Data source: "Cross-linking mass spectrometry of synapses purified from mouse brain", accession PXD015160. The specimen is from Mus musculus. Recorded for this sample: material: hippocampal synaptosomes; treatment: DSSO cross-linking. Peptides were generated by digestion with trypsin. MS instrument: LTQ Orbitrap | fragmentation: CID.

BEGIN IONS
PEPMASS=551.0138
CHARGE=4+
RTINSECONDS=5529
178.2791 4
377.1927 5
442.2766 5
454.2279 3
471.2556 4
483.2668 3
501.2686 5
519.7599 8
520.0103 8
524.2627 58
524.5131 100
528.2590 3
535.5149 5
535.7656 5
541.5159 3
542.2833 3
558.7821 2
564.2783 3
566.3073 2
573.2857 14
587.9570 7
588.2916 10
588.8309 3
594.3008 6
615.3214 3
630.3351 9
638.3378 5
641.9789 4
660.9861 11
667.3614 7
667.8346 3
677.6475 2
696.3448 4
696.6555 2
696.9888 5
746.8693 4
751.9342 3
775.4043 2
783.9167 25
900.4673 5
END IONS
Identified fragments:
m/z 566.3073: y4
m/z 501.2686: y8++
m/z 558.7821: y9++ +D
m/z 594.3008: y10++ +A
m/z 667.8346: y11++ +F
m/z 696.3448: y12++ +G
m/z 746.8693: y13++ +T
m/z 573.2857: y15+++ +PQ
m/z 677.6475: y17+++ +C(cam)H(ox)
m/z 696.6555: y18+++ +G
m/z 696.9888: y18+++ isotope
First choice: LGC(cam)H(ox)PQTGFADIQGHPFFR
P(correct): 0.20
Close rivals: LGC(cam)HP(ox)QTGFADIQGHPFFR (confidence 0.15)
The fragments leave the site open.
Precursor neutral mass: 2200.026 Da